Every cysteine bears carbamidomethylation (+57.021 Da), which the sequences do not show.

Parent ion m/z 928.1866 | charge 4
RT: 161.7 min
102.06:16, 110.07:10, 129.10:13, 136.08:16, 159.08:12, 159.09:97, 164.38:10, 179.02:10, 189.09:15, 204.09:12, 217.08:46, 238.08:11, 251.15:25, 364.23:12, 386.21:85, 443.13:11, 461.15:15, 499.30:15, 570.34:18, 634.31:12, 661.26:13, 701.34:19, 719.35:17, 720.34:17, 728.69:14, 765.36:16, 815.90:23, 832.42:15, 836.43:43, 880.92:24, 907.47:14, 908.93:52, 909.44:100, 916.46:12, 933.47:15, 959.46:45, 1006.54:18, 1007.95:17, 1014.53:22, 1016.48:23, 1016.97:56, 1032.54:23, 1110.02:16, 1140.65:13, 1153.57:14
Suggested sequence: YFAHSILTVSEEDWNTGETYTCVVAHEALPNR 90%
Formula: C164H241N43O54S
Theoretical neutral mass: 3708.7155 Da
Backbone bonds with an ion: 14 of 31
Observed mass: 3708.717 Da
Residues the ladder does not order: Y1-I6, S10-W14, G17-E18, T19-V23, H26-E27, P30-R32
Annotation:
- y3, 386.21
- y4, 499.30
- y5, 570.34
- y7, 836.43
- y8, 907.47
- y9, 1006.54
- y14^2+, 815.90
- y16^2+, 908.93
- y17^2+, 959.46
- y18^2+, 1016.48
- b6, 719.35
- b7, 832.42
- b8, 933.47
- b9, 1032.54
- y18-NH3^2+, 1007.95
- b6-H2O, 701.34
- b9-H2O, 1014.53
- internal SE-CO, 189.09
- internal SE, 217.08
- internal SEED, 461.15
- E immonium, 102.06
- H immonium, 110.07
- Y immonium, 136.08
- W immonium, 159.09
- y16^2+ isotope, 909.44

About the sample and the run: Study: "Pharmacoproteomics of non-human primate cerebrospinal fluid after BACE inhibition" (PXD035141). The specimen is from Macaca mulatta. Conditions of this sample: material: cerebrospinal fluid. The sample was digested using trypsin. The peptide ions were fragmented by HCD; the mass spectrometer was Q Exactive.